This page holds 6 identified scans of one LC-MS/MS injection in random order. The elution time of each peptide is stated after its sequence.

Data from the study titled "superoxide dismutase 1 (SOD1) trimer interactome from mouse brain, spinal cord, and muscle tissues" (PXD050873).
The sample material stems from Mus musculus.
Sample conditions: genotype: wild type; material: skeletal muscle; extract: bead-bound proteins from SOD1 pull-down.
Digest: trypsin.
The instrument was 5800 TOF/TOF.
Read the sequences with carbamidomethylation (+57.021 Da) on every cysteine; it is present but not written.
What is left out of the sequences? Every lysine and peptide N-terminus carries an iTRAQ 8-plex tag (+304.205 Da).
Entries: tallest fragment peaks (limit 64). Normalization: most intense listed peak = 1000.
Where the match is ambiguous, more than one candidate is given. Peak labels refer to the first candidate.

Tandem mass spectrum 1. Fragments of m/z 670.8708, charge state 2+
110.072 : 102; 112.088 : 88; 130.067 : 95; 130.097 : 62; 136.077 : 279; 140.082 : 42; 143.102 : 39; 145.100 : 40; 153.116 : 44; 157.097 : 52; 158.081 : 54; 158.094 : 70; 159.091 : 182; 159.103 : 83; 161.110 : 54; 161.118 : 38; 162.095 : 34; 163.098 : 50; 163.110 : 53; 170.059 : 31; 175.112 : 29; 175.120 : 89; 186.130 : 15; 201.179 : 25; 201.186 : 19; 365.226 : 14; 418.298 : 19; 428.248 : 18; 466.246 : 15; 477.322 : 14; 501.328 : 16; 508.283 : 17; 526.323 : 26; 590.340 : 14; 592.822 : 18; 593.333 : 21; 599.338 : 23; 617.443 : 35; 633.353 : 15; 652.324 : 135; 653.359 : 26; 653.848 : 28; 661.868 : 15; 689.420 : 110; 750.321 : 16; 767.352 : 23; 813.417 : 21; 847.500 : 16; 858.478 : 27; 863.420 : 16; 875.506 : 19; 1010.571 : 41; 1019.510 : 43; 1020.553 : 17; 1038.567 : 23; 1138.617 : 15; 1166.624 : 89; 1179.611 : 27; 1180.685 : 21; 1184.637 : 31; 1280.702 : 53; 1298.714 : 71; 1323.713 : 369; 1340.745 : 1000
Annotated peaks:
y1+ +R 175.120
y3+ +YQ 466.246
y4+ +W 652.324
y5+ +D 767.352
b1+ +I 418.298
b3+ +RD 689.420
b4+ +W 875.506
b5+ +Y 1038.567
b6+ +Q 1166.624
y1-NH3+ 158.094
y5-NH3+ 750.321
b4-NH3+ 858.478
b5-H2O+ 1020.553
a5+ 1010.571
precursor-H2O++ 661.868
precursor+ 1340.745
imm. R-NH3 112.088
imm. Y 136.077
imm. W 159.091
Proposed sequence: IRDWYQR
Confidence in the match: 99%
RT: 25.9 min

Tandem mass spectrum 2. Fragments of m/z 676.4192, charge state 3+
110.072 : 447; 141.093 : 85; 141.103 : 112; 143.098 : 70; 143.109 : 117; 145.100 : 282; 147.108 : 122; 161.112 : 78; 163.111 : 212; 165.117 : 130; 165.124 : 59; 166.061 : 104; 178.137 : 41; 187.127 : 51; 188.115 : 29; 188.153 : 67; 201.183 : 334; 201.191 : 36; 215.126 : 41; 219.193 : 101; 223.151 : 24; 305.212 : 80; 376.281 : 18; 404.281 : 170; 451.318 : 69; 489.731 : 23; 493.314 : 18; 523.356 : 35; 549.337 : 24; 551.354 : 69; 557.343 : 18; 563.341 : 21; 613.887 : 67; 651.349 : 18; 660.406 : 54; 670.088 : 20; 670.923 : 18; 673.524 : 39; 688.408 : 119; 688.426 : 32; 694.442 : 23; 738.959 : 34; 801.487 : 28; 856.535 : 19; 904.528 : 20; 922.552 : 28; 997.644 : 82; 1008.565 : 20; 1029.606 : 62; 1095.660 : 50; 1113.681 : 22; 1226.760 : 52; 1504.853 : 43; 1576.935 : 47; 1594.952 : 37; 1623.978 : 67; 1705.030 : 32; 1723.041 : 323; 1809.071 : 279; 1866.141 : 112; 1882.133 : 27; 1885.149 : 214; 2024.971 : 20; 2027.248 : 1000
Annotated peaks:
y1+ +K 451.318
y4+ +DKD 1113.681
y4++ 557.343
y5+ +L 1226.760
y5++ 613.887
y7++ +HI 738.959
y8+ +F 1623.978
b1+ +V 404.281
b2+ +F 551.354
b3+ +H 688.408
b4+ +I 801.487
b6+ +LD 1029.606
b8+ +KD 1576.935
y4-H2O+ 1095.660
a1+ 376.281
a2+ 523.356
a3+ 660.406
precursor+ 2027.248
imm. H 110.072
whole tag 305.212
Proposed sequence: VFHILDKDK
Confidence in the match: 99%
RT: 40.2 min

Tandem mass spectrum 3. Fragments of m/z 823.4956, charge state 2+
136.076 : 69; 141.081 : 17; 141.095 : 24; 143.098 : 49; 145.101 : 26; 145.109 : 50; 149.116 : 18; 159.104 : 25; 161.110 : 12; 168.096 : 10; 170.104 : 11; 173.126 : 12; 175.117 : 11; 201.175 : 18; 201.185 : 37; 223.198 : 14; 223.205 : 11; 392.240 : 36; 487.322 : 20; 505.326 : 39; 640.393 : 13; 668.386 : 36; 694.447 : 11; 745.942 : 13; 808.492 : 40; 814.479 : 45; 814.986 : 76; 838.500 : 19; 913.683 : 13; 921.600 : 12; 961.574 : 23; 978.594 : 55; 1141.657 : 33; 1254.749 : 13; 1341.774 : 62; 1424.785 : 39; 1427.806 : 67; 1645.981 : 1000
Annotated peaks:
y1+ +R 175.117
y3+ +SK 694.447
y5+ +GG 808.492
y7+ +GL 978.594
y8+ +Y 1141.657
y9+ +L 1254.749
b1+ +S 392.240
b2+ +L 505.326
b3+ +Y 668.386
b5+ +GL 838.500
y7-NH3+ 961.574
b2-H2O+ 487.322
a3+ 640.393
precursor-H2O++ 814.479
precursor-NH3++ 814.986
precursor+ 1645.981
imm. Y 136.076
Proposed sequence: SLYGLGGSKR
Confidence in the match: 99%
RT: 24.0 min

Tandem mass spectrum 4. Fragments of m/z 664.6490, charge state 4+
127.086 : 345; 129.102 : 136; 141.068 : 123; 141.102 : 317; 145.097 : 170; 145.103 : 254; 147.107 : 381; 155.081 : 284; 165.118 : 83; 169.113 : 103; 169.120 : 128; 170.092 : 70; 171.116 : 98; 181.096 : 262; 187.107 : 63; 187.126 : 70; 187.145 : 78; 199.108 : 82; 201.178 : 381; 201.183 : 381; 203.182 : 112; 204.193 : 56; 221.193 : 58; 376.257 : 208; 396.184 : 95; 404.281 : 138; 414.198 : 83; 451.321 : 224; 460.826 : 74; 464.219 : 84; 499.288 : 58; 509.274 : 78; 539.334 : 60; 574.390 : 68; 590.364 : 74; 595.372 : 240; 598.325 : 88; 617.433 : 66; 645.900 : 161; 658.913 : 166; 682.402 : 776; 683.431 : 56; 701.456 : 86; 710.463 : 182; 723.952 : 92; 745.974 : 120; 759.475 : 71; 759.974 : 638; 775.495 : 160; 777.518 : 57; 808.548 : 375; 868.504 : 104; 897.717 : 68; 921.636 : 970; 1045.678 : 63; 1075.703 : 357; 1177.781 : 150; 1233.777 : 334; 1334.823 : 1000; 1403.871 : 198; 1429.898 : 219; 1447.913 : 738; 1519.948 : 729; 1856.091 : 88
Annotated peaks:
y1+ +K 451.321
y3+ +GS 595.372
y4+ +S 682.402
y6+ +SV 868.504
b1+ +A 376.257
b2+ +K 808.548
b3+ +I 921.636
b5+ +PG 1075.703
b7+ +TG 1233.777
b8+ +T 1334.823
b9+ +L 1447.913
b10++ +A 759.974
b8-H2O++ 658.913
b9-H2O+ 1429.898
int PG-CO 127.086
int PG 155.081
int PT-H2O 181.096
int SV 187.107
int PT 199.108
int PGTGT 414.198
Proposed sequence: AKIPGTGTLAPTASVSGSK
Confidence in the match: 99%
RT: 34.2 min

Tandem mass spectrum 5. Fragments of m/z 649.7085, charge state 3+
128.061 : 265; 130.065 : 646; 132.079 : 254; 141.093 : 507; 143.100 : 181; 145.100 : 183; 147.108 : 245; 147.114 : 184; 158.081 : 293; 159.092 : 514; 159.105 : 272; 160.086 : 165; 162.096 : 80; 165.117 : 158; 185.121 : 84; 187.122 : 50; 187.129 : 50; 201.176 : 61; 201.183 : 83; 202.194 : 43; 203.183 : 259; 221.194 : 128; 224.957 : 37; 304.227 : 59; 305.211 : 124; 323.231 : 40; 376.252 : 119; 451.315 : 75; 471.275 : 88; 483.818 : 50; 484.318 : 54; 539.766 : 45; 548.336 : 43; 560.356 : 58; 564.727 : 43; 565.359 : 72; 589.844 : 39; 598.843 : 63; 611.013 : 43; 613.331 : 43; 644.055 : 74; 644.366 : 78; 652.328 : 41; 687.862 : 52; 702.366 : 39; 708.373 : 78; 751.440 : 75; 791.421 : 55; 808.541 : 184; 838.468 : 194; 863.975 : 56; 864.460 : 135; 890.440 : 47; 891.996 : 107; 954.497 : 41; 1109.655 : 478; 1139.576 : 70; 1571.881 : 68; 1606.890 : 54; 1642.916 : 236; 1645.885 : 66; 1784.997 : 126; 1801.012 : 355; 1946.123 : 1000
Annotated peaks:
y1+ +K 451.315
y2+ +N 565.359
y3+ +W 751.440
y4+ +S 838.468
y6+ +WD 1139.576
y7+ +K 1571.881
b1+ +A 376.252
b2+ +K 808.541
b4+ +WD 1109.655
b5++ +S 598.843
y2-NH3+ 548.336
b5-H2O++ 589.844
imm. W 159.092
whole tag 305.211
Proposed sequence: AKWDSWNK
Confidence in the match: 99%
RT: 29.3 min

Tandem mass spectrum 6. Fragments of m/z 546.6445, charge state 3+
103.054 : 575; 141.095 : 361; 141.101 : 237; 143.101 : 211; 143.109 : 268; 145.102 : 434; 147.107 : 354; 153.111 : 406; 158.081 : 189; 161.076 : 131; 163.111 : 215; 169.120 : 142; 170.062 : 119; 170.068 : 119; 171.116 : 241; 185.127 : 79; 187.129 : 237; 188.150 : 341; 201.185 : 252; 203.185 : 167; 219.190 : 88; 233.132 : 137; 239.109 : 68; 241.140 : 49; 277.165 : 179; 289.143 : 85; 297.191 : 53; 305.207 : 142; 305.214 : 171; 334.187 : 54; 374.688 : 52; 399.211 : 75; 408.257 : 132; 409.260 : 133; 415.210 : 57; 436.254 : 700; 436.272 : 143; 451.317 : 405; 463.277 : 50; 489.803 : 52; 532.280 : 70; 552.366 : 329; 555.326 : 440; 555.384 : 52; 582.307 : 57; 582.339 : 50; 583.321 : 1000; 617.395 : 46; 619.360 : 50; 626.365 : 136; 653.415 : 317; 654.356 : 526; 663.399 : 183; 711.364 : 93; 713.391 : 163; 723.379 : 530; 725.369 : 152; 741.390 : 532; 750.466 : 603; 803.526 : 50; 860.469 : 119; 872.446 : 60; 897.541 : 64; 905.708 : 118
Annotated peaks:
y1+ +K 451.317
y2+ +T 552.366
y3+ +T 653.415
y4+ +P 750.466
y5+ +F 897.541
b1+ +M 436.254
b2+ +F 583.321
b3+ +A 654.356
b4+ +S 741.390
b4-H2O+ 723.379
a1+ 408.257
a2+ 555.326
a3+ 626.365
a4+ 713.391
whole tag 305.214
Proposed sequence: MFASFPTTK
Confidence in the match: 99%
RT: 45.8 min